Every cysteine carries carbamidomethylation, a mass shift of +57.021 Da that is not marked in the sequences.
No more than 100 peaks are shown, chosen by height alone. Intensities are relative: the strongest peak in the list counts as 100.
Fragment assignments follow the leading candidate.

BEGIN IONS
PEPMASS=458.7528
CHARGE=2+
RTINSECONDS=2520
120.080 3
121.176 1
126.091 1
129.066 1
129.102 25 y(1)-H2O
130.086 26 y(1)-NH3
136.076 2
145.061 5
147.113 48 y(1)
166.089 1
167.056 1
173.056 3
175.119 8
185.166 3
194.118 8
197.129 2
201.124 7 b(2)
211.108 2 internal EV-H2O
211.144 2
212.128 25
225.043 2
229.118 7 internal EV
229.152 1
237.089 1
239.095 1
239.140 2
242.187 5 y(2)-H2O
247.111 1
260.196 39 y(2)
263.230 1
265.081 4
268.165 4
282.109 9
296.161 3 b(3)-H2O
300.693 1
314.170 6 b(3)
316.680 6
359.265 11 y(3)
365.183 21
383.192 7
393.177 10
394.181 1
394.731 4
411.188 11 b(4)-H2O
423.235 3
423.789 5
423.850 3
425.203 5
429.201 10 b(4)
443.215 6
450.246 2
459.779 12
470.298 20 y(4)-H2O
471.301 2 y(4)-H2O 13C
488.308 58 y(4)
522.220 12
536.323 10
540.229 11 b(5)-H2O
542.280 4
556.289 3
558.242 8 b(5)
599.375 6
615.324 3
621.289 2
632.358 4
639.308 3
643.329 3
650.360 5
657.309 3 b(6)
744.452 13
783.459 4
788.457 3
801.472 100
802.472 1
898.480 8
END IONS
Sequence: VTP(ox)DEVIK
Probability correct: 90%
Other possibilities: n/a
Elemental formula: C40H69N9O15 | Bonds covered: 6 of 7 | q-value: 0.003 | From protein: EF-hand calcium-binding domain-containing protein 6 (Efcab6, Q6P1E8) | Protein positions: 1071-1078 | Protein's organism: Mus musculus | Measured neutral mass: 915.491 Da | Order not fixed by the main ion series: V1-T2

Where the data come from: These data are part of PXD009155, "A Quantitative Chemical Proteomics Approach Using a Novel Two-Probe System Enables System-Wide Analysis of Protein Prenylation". The study covers Homo sapiens and Mus musculus. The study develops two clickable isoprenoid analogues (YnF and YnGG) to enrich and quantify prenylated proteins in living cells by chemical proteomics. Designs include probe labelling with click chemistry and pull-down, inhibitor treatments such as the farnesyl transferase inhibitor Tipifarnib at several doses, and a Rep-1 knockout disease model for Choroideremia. Proteolytic enzyme: trypsin. MS instrument: Q Exactive.